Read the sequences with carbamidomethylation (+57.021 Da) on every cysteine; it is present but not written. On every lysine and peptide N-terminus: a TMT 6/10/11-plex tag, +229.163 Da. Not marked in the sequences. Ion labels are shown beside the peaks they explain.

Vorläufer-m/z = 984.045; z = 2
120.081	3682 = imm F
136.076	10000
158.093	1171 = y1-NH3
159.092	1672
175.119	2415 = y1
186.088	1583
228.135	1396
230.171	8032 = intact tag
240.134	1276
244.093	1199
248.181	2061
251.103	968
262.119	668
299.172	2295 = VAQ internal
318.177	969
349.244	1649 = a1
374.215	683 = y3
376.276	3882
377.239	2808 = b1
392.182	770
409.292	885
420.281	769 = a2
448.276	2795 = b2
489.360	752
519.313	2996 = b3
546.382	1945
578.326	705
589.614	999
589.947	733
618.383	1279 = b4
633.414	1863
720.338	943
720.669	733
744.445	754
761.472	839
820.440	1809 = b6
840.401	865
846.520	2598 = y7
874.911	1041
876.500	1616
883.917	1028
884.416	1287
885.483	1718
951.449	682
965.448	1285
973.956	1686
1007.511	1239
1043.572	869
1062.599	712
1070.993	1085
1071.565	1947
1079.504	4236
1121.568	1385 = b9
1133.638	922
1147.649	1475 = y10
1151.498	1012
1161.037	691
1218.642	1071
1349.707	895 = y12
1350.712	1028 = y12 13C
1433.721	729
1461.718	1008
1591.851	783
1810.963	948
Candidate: FAAVSDVSDFLLVAQR, probability 0.99
PTMs: only the fixed ones
Theoretical neutral mass: 1966.0727 Da
Intensity explained: 38%
Source protein: Nif11 domain-containing protein (Synpcc7942_2366, Q31KM3)
Position in protein: 23-38
Observed mass: 1966.075 Da

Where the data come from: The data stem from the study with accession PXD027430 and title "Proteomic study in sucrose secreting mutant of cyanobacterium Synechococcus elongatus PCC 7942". Species sampled: Synechococcus elongatus PCC 7942 = FACHB-805. Sample conditions: strain: PCC 7942. The protease used was trypsin. Instrument of acquisition: Q Exactive HF.